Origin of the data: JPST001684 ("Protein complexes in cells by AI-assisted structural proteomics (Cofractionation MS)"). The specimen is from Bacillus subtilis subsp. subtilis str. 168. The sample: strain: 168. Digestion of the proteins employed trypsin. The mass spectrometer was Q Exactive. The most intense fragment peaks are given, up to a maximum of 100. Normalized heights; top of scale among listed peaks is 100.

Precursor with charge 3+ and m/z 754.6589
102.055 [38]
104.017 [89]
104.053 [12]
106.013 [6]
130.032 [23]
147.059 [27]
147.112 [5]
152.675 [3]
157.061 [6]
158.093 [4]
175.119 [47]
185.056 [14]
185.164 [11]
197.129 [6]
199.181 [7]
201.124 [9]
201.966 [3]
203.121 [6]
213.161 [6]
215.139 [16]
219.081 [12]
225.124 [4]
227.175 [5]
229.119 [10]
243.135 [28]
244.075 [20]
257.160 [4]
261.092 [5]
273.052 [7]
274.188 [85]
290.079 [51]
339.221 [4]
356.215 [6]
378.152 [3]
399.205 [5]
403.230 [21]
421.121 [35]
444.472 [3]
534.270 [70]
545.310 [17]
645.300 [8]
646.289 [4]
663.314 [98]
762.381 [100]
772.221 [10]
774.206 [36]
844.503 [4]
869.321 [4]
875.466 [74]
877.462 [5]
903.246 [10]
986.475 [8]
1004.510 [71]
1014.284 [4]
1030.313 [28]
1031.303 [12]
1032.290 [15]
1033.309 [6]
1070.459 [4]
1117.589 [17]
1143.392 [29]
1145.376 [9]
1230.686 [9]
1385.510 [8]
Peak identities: immonium E = 102.055; immonium M = 104.053; a1 = 147.059; y1-NH3 = 158.093; y1 = 175.119; LV-CO internal = 185.164; LL-CO internal = 199.181; VE-CO internal = 201.124; LV internal = 213.161; EL-CO internal = 215.139; EL-H2O internal = 225.124; LL internal = 227.175; VE internal = 229.119; EL internal = 243.135; y2-NH3 = 257.160; EM internal = 261.092; y2 = 274.188; b2 = 290.079; ELL internal = 356.215; y3 = 403.230; b3 = 421.121; y4 = 534.270; y5-H2O = 645.300; y5-NH3 = 646.289; y5 = 663.314; y6 = 762.381; b6 = 774.206; y7 = 875.466; b7 = 903.246; y8 = 1004.510; b8-H2O = 1014.284; b8 = 1032.290; y9 = 1117.589; b9 = 1145.376; y10 = 1230.686
Candidate: C[Propionamide]DMVDDEELLELVEMEVR with an aluminium ion in place of three protons (+23.958 Da) (unlocalised) - tentative, 40%